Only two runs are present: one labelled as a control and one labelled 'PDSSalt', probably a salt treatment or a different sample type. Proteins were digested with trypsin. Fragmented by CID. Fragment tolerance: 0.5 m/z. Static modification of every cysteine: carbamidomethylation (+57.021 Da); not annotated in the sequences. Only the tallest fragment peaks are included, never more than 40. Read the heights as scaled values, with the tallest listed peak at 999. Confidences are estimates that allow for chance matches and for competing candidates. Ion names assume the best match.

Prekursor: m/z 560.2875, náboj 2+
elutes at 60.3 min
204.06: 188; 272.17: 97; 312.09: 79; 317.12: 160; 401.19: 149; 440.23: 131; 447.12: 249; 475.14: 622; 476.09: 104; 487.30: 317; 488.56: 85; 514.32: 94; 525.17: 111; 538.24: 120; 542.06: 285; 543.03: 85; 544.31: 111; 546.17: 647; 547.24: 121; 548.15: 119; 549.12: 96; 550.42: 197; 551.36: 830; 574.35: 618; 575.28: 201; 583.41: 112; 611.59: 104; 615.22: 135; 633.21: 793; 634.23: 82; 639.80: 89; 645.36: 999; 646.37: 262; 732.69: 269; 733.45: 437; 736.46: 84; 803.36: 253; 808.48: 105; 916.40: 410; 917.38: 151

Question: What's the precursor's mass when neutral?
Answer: It is 1118.560 Da, since (m/z − 1.00728) × 2 gives that value.

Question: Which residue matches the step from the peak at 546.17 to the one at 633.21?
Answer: A gap of 87.04 fits serine (S), residue mass 87.03.

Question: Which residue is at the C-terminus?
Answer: Lysine, written K.

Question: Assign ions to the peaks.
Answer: y2 at 204.06 | b3 at 312.09 | y3 at 317.12 | y9++ at 440.23 | a4 at 447.12 | b4 at 475.14 | b4 M+1 at 476.09 | y5 at 487.30 | b5 at 546.17 | b5 M+1 at 547.24 | prec-H2O++ at 551.36 | y6 at 574.35 | y6 M+1 at 575.28 | b6-H2O at 615.22 | b6 at 633.21 | b6 M+1 at 634.23 | y7 at 645.36 | y7 M+1 at 646.37 | b8 at 803.36 | y8 at 808.48 | b9 at 916.40 | b9 M+1 at 917.38

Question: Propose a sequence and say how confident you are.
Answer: (-17.03)-QEAYASGLLGK
Confidence: high

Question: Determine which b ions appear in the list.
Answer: b3, b4, b5, b6, b8 and b9.

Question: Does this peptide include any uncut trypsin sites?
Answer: Missed cleavages: none.

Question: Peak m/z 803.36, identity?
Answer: m/z: 803.36 | Ion: b8 | Description: the first 8 residues (QEAYASGL), charge 1+